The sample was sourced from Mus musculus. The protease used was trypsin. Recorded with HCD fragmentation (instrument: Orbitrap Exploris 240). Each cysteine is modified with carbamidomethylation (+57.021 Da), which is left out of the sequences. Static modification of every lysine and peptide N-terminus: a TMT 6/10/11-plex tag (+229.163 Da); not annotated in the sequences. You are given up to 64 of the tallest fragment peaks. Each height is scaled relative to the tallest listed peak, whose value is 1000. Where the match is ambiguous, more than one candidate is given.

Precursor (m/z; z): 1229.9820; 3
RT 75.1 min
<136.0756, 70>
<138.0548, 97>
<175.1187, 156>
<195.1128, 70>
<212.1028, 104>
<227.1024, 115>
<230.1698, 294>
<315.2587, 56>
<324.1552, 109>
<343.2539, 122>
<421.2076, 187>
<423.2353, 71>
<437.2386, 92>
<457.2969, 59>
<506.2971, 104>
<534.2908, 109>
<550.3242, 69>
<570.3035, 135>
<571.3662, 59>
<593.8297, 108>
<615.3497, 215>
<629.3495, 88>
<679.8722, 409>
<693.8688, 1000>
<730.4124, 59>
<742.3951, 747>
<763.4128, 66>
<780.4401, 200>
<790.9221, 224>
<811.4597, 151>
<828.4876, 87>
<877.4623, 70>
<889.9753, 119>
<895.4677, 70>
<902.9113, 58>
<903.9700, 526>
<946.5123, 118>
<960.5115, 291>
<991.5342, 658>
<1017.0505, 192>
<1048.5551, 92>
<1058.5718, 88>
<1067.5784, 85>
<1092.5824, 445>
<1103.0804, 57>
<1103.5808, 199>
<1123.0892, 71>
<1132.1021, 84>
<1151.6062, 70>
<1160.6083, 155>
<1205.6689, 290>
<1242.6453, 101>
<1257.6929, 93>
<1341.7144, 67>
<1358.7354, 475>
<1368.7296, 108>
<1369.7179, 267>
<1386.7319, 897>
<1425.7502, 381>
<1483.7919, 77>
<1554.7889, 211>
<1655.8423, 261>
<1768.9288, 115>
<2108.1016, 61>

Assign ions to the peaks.
175.1187 y1 +R | 423.2353 y3 +FT | 570.3035 y4 +F | 780.4401 y6 +PI | 991.5342 y8 +PN | 1092.5824 y9 +T | 1205.6689 y10 +I | 1368.7296 y11 +Y | 1425.7502 y12 +G | 1554.7889 y13 +E | 1655.8423 y14 +T | 1768.9288 y15 +L | 2108.1016 y18 +PEL | 1103.0804 y19 2+ +P | 1151.6062 y20 2+ +P | 343.2539 b1 +I | 457.2969 b2 +N | 828.4876 b5 +SQR | 593.8297 b8 2+ +PFN | 1257.6929 b9 +A | 629.3495 b9 2+ | 1386.7319 b10 +E | 693.8688 b10 2+ | 1483.7919 b11 +P | 742.3951 b11 2+ | 790.9221 b12 2+ +P | 903.9700 b14 2+ +PE | 960.5115 b15 2+ +L | 1017.0505 b16 2+ +L | 1067.5784 b17 2+ +T | 1132.1021 b18 2+ +E | 1160.6083 b19 2+ +G | 763.4128 y6-NH3 | 877.4623 y7-NH3 | 1242.6453 y22-H2O 2+ | 811.4597 b5-NH3 | 1058.5718 b17-H2O 2+ | 1123.0892 b18-H2O 2+ | 315.2587 a1 | 1358.7354 a10 | 195.1128 internal PP | 212.1028 internal PN | 227.1024 internal EP | 324.1552 internal EPP | 421.2076 internal EPPP | 437.2386 internal PPEL | 534.2908 internal PPPEL | 550.3242 internal PPELL | 136.0756 Imm-Y | 230.1698 intact tag

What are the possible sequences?
- INSQRPFNAEPPPELLTEGYITPNPIFFTR	99%